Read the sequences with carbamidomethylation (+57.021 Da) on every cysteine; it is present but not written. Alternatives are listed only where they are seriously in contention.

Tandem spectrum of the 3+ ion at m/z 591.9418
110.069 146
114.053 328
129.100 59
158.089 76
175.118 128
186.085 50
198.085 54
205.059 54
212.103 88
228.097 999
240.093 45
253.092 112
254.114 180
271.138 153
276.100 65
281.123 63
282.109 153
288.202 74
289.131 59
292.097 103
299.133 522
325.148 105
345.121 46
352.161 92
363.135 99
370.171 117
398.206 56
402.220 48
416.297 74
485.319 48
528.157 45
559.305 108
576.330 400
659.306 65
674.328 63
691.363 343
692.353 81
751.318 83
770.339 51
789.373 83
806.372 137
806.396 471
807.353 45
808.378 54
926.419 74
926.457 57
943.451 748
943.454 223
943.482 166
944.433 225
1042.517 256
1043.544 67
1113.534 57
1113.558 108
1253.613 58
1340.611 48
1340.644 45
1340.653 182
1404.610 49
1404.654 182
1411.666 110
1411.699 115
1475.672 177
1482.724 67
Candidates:
1. (ac)-ANAASGM(ox)AVHDDCKLR	99%
Mods: acetylation on the N-terminus and oxidation on M7; Chemical formula: C70H116N24O26S2; Mass error: +5.7 ppm; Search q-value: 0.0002; Precursor neutral mass: 1772.804 Da; Order not shown by the fragments: G6-M7
Fragment matches: 175.118 -> y1; 288.202 -> y2; 416.297 -> y3; 576.330 -> y4; 691.363 -> y5; 806.372 -> y6; 943.451 -> y7; 1042.517 -> y8; 1113.558 -> y9; 659.306 -> y11++; 1404.654 -> y12; 1475.672 -> y13; 114.053 -> b1; 228.097 -> b2; 299.133 -> b3; 370.171 -> b4; 559.305 -> y4-NH3; 674.328 -> y5-NH3; 926.419 -> y7-NH3; 1340.644 -> y12-CH4SO; 1411.666 -> y13-CH4SO; 281.123 -> b3-H2O; 282.109 -> b3-NH3; 352.161 -> b4-H2O; 271.138 -> a3; 186.085 -> NA internal; 253.092 -> HD internal; 276.100 -> GM(ox)A internal; 289.131 -> CK internal; 292.097 -> SGM(ox) internal; 363.135 -> ASGM(ox) internal; 110.069 -> imm(H)

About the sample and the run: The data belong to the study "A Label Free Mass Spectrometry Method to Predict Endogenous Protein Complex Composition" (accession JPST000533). The biological source of the sample is Arabidopsis thaliana. Protein correlation profiling of native soluble leaf extracts from Arabidopsis to predict the composition of endogenous protein complexes. RuBisCO-depleted cytosol-enriched extracts from two biological replicates were separated by size exclusion and ion exchange chromatography, and each fraction was analysed by label-free LC-MS/MS; elution profiles were clustered to predict complexes. Cleavage enzyme: trypsin.